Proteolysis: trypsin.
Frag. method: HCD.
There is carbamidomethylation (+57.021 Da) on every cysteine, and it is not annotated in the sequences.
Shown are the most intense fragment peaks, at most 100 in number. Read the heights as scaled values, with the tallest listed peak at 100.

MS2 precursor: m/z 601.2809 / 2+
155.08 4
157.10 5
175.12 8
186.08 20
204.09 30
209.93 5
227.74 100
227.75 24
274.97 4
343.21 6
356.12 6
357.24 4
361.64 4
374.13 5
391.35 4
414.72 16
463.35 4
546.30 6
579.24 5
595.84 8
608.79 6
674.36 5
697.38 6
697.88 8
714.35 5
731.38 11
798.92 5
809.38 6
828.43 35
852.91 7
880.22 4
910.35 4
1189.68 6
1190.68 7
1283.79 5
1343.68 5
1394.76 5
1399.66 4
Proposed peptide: GGDGSPGGAGATAAR, highly likely
Modified residues: none; Molecular formula: C46H76N18O20; Precursor error: -0.9 ppm; Share of listed intensity explained: 24%; Order not shown by the fragments: G1-S5, G8-A9, G10-A14
Identified fragments:
| m/z | ion |
|---|---|
| 175.12 | y1 |
| 356.12 | b5-H2O |
| 374.13 | b5 |
| 414.72 | y10²⁺ |
| 546.30 | y6 |
| 674.36 | y8 |
| 714.35 | y9-NH3 |
| 731.38 | y9 |
| 828.43 | y10 |